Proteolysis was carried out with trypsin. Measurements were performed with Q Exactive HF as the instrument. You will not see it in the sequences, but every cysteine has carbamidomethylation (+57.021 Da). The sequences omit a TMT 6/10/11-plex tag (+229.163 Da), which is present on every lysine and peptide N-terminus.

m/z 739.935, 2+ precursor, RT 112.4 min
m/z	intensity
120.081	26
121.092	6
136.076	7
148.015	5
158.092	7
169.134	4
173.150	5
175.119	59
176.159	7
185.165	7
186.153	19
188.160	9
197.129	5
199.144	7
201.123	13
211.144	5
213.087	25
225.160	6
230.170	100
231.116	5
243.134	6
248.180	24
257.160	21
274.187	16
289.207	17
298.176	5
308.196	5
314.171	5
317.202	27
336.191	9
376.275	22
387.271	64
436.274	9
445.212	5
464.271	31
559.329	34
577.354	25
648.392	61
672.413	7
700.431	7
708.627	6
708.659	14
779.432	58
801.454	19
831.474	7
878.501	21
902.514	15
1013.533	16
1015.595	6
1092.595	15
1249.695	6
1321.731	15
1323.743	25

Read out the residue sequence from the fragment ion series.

For precursor m/z 739.935 and charge 2+: neutral mass 1477.855 Da.

From the C-terminus, the y series, with water plus one proton (19.018) as its origin:
y1 175.119: +156.101 = R
y2 274.187: +99.068 = V
y3 387.271: +113.084 = L/I
y(n) 700.431: +313.160 = residues left unassigned
y(n) 831.474: +131.043 = M
y(n) 902.514: +71.040 = A
y(n) 1015.595: +113.081 = L/I
What is left from the last y ion to MH+: 463.27 = a gap that may be A + Y, or F + S, or H + P, after taking off the terminal +229.16 (this step gives no order)

b ladder, starting at 1.007 for a proton, read from the N-terminus:
b1 317.202: +316.195 = S with the terminal +229.16
b2 464.271: +147.069 = F
b3 577.354: +113.083 = L/I
b4 648.392: +71.038 = A
b5 779.432: +131.040 = M
b6 878.501: +99.069 = V
b8 1092.595: +214.094 = a gap that may be D + V (this step gives no order)
MH+ - H2O - last b ion: 368.26 = residues left unassigned

Putting the steps together: SFLAMV{214.094}LVR. This is not a full sequence. Any L could be I.

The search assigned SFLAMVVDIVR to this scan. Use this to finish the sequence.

214.094 = VD (calculated 214.095)
Whole peptide: calculated 1477.853 Da, measured 1477.855.

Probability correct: 99%
Peaks accounted for: 175.119 [y1] | 274.187 [y2] | 387.271 [y3] | 700.431 [y6] | 831.474 [y7] | 902.514 [y8] | 1015.595 [y9] | 317.202 [b1] | 464.271 [b2] | 577.354 [b3] | 648.392 [b4] | 779.432 [b5] | 878.501 [b6] | 1092.595 [b8] | 158.092 [y1-NH3] | 257.160 [y2-NH3] | 289.207 [a1] | 436.274 [a2] | 199.144 [internal VV] | 231.116 [internal MV] | 314.171 [internal VVD] | 445.212 [internal MVVD] | 120.081 [imm F] | 230.170 [cleaved tag]